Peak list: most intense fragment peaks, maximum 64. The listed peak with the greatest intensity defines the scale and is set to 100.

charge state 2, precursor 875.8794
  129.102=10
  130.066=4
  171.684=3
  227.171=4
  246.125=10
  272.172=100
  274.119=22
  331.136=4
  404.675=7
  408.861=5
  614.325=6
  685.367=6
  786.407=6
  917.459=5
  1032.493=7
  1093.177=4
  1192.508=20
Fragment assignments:
| m/z | ion |
|---|---|
| 272.172 | y2+ +PR |
| 614.325 | y5+ +GK[+42.0106]D |
| 685.367 | y6+ +A |
| 786.407 | y7+ +T |
| 917.459 | y8+ +M |
| 1032.493 | y9+ +D |
| 1192.508 | y10+ +C[+57.0215] |
| 274.119 | b2+ +SW |
| 331.136 | b3+ +G |
| 246.125 | a2+ |
Match: SWGEVC[+57.0215]DMTAGK[+42.0106]DPR
Est. probability: 0.85
Next best: something else, probability 0.15
Cleavages seen: 9 of 14; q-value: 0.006; Species: Nitrososphaera viennensis; Measured neutral mass: 1749.744 Da

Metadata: Source organism: Nitrososphaera viennensis EN76. The sample: strain: EN76; material: cells; treatment: copper limitation (TETA chelator); time: 13 days; extract: TRIzol protein extract. Protease: trypsin. MS instrument: Q Exactive Plus. Charge deconvolution was applied to those fragments whose charge was readable.